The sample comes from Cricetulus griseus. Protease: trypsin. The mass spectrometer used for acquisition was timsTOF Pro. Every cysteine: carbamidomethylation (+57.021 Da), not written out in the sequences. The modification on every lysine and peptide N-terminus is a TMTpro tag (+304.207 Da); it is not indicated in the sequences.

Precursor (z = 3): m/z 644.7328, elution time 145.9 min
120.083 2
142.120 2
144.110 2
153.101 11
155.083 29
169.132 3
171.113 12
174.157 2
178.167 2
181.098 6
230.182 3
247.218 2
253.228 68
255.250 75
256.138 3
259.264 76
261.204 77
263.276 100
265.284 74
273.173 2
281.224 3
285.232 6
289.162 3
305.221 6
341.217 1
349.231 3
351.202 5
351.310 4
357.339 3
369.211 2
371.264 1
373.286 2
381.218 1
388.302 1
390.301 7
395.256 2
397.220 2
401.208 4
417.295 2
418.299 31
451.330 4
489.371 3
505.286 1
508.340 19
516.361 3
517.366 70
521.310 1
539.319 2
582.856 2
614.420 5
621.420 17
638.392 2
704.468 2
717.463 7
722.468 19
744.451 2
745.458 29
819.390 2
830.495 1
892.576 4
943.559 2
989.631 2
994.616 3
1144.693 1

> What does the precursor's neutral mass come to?
Using (m/z − 1.00728) × 3, the mass is 1931.177 Da.

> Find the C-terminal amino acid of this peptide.
Lysine, symbol K.

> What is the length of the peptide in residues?
Residues: 13.

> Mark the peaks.
369.211: internal-TPGL; 390.301: a1; 418.299: b1; 489.371: a2; 508.340: y2; 517.366: b2; 539.319: internal-PGLTLG; 614.420: b3; 621.420: y3; 704.468: y4-H2O; 717.463: a4; 722.468: y4; 745.458: b4; 892.576: y6; 943.559: b6; 989.631: y7

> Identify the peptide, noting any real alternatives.
1. LVPMPTPGLTLGK - 99%

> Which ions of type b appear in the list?
b1, b2, b3, b4 and b6.